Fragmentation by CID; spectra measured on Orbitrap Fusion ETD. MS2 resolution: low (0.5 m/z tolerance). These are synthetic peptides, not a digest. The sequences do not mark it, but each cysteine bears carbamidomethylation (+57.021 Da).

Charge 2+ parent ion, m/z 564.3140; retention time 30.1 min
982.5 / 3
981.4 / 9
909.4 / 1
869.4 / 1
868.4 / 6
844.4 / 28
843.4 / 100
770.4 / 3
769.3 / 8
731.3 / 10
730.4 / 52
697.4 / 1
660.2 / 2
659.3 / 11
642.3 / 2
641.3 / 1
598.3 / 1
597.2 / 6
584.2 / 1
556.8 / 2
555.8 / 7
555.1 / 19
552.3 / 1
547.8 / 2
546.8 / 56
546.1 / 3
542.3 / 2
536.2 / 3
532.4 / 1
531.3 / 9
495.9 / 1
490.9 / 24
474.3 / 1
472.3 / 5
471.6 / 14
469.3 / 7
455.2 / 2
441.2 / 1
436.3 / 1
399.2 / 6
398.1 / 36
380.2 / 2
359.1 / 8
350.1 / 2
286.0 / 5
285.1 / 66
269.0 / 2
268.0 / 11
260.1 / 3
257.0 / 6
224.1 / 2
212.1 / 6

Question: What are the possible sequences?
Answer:
#1 FHLAQGDVLK	99%

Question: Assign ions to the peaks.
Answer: y(2) 260.1, y(3) 359.1, y(5) 531.3, y(6) 659.3, y(7) 730.4, y(8) 843.4, y(9) 2+ 490.9, b(2) 285.1, b(3) 398.1, b(4) 469.3, b(5) 597.2, b(7) 769.3, b(8) 868.4, b(9) 981.4, b(2)-NH3 268.0, a(2) 257.0, prec-H2O 2+ 555.1, b(3) 13C 399.2, y(5) 13C 532.4, b(5) 13C 598.3, y(6) 13C 660.2, y(7) 13C 731.3, b(7) 13C 770.4, y(8) 13C 844.4, b(8) 13C 869.4, b(9) 13C 982.5